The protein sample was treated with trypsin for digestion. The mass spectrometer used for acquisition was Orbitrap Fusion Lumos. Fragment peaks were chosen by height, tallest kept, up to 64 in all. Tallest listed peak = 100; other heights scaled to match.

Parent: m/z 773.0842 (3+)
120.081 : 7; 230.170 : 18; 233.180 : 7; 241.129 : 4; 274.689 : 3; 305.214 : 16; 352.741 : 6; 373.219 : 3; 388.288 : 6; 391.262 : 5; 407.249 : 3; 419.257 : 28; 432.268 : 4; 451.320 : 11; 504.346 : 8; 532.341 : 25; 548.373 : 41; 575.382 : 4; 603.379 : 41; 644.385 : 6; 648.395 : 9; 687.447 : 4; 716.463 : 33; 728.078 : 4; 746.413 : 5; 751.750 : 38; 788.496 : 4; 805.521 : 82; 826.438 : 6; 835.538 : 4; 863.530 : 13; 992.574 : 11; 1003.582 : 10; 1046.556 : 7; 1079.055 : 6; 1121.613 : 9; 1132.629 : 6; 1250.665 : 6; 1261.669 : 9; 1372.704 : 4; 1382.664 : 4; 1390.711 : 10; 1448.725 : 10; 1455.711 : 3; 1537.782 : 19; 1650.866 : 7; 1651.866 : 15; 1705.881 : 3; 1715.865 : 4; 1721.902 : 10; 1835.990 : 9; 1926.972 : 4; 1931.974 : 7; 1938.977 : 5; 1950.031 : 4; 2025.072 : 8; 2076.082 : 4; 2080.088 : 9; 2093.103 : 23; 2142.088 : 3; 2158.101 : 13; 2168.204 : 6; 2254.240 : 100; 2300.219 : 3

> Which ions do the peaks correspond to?
451.320 y1 +K[TMTpro]
548.373 y2 +P
274.689 y2++
352.741 y3++ +R
805.521 y4 +T
419.257 b1 +[TMTpro]-N
532.341 b2 +L
603.379 b3 +A
716.463 b4 +L
863.530 b5 +F
992.574 b6 +E
1121.613 b7 +E
1250.665 b8 +E
687.447 y3-NH3
788.496 y4-NH3
1003.582 y6-CH4SO
1132.629 y7-CH4SO
1261.669 y8-CH4SO
1390.711 y9-CH4SO
1537.782 y10-CH4SO
1650.866 y11-CH4SO
1721.902 y12-CH4SO
1448.725 b10-CH4SO
1705.881 b12-CH4SO
391.262 a1
504.346 a2
575.382 a3
835.538 a5
751.750 parent-CH4SO+++
120.081 imm F
305.214 cleaved tag

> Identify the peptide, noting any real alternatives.
[TMTpro]-NLALFEEEM[Oxidation]DTRPK[TMTpro]
How sure: very high, 99%
Runners-up: none